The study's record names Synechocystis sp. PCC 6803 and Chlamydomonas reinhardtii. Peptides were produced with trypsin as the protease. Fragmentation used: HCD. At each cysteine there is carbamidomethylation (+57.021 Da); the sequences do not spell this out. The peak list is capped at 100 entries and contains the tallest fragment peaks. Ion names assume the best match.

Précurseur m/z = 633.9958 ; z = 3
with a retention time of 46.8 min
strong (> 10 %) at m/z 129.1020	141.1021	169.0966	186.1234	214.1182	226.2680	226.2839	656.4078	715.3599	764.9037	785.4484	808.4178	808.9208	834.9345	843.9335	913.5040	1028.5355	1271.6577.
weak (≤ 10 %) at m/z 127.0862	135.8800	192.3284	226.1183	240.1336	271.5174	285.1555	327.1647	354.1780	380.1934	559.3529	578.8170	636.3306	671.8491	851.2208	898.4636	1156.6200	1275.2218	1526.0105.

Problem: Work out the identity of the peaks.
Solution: y5 = 559.3529, y6 +P = 656.4078, y7 +E = 785.4484, y8 +Q = 913.5040, y9 +D = 1028.5355, y10 +K = 1156.6200, y10^2 = 578.8170, y11 +D = 1271.6577, y11^2 = 636.3306, y12^2 +A = 671.8491, y13^2 +S = 715.3599, y14^2 +V = 764.9037, y15^2 +S = 808.4178, y16^2 +A = 843.9335, b2 +NV = 214.1182, b3 +A = 285.1555, y16-H2O^2 = 834.9345, b4-H2O = 354.1780, a2 = 186.1234, int(PA-CO) = 141.1021, int(PA) = 169.0966, y15^2 M+1 = 808.9208

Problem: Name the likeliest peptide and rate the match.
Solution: {"NVASVSADKDQEPALVTR": "99%"}

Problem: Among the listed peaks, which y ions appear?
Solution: y5, y6, y7, y8, y9, y10, y11, y12, y13, y14, y15 and y16.

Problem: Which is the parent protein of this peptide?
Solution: Glycerol-3-phosphate acyltransferase (CHLRE_06g273250v5, H9CTH0, Chlamydomonas reinhardtii), residues 30 to 47.

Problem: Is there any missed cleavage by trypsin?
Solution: The missed-cleavage count is 1, with no cut after K9.